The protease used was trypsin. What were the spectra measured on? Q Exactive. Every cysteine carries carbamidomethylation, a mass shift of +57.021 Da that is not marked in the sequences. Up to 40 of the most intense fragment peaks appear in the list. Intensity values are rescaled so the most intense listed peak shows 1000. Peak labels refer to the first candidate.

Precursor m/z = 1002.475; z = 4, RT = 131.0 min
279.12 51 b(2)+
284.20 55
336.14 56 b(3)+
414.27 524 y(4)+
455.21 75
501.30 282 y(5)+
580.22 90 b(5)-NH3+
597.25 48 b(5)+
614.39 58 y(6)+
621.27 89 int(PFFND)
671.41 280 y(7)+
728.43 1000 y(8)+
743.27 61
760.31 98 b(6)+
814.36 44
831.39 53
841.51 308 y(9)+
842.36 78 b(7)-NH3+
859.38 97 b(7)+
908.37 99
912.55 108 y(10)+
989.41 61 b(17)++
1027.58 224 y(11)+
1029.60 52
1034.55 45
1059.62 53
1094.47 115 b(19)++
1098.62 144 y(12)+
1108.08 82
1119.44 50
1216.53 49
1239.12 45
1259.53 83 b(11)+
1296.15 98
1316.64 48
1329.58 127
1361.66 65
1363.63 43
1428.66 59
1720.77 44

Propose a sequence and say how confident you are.
MFGFNYVGNNDWSDSSRPLPFFNDTADALGGLSPLGK (almost certain)